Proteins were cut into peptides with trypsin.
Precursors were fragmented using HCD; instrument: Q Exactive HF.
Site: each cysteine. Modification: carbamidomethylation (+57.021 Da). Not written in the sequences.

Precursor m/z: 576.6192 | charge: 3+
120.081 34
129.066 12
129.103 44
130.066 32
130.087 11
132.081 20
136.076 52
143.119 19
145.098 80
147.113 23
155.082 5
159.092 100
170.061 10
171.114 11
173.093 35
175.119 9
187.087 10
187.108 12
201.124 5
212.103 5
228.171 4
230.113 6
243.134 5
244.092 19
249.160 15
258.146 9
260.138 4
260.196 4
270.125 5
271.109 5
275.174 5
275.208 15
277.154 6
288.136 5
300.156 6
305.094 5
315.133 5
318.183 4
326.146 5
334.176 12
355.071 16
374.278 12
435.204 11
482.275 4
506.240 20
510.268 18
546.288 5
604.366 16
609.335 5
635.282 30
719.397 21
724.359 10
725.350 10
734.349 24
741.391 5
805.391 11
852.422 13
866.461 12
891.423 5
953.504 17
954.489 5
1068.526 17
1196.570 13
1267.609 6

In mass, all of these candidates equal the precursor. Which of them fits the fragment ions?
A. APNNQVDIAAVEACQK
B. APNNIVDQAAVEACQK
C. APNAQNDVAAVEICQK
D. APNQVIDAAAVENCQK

Answer B: APNNIVDQAAVEACQK.

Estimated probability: 0.99
Labelled peaks: 129.103 (y1-H2O), 130.087 (y1-NH3), 147.113 (y1), 258.146 (y2-NH3), 275.174 (y2), 435.204 (y3), 482.275 (a5), 506.240 (y4), 510.268 (b5), 609.335 (b6), 635.282 (y5), 724.359 (b7), 734.349 (y6), 805.391 (y7), 852.422 (b8)